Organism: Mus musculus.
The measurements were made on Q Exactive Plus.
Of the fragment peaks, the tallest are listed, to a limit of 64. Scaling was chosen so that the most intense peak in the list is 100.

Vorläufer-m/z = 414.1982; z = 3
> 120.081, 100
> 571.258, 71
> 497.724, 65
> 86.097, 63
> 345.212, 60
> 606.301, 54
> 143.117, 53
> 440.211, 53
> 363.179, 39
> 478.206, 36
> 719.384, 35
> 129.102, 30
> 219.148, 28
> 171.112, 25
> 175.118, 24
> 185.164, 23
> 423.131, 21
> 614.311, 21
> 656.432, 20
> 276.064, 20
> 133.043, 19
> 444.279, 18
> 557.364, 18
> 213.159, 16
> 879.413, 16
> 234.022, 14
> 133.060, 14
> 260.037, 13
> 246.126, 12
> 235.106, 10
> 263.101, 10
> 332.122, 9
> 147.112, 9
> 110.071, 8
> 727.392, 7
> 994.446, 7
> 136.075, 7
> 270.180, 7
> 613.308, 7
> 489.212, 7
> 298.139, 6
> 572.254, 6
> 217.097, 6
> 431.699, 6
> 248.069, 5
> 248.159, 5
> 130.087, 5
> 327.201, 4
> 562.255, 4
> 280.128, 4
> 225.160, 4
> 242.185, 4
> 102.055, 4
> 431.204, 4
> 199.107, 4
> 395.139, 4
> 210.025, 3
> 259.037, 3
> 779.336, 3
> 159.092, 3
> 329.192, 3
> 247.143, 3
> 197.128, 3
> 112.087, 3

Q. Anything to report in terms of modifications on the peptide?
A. Affirmative: carbamidomethylation on C4.

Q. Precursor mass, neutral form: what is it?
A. 1239.573 Da, which is the difference m/z − 1.00728 multiplied by 3.

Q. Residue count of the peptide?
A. Number of residues: 10.

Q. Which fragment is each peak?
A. 175.118 [y1], 363.179 [y3], 478.206 [y4], 606.301 [y5], 719.384 [y6], 879.413 [y7], 440.211 [y7++], 994.446 [y8], 497.724 [y8++], 571.258 [y9++], 247.143 [b2], 431.699 [y7-NH3++], 489.212 [y8-NH3++], 562.255 [y9-H2O++], 219.148 [a2], 235.106 [int FD-CO], 242.185 [int LK], 248.069 [int DC[+57.0215]-CO], 263.101 [int FD], 276.064 [int DC[+57.0215]], 423.131 [int FDC[+57.0215]], 86.097 [imm(L/I)], 112.087 [imm(R-NH3)], 120.081 [imm(F)], 133.043 [imm(C(cam))]

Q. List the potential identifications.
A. VFDC[+57.0215]LKDGMR [near certain]